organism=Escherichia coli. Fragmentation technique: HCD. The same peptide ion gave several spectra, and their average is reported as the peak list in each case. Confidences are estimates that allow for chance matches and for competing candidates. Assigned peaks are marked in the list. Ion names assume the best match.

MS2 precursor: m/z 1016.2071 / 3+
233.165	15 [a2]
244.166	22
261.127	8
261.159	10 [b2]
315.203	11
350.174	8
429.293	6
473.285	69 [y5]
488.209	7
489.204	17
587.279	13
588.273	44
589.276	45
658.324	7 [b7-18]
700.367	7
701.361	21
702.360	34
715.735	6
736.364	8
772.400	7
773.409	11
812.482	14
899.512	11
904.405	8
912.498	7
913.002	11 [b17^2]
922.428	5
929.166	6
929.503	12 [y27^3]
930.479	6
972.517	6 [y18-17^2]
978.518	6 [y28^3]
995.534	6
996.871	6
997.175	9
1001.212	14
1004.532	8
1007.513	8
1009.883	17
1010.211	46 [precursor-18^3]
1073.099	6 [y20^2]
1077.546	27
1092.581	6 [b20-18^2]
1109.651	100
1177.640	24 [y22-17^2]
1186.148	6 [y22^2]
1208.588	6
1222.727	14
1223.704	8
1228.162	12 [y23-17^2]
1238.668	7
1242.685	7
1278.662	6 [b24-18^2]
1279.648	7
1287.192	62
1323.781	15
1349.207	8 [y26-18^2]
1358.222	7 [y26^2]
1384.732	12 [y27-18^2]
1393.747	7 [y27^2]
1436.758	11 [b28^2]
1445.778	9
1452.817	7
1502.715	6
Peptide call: LFAGN(deam)ATPELAQRIANRLYTSLGDAAVGR, good, 90%
Modifications: deamidation on N5; Explained intensity: 30%; Backbone bonds with an ion: 8 of 28; From protein: Ribose-phosphate pyrophosphokinase (prs, P0A717); Position in protein: 6-34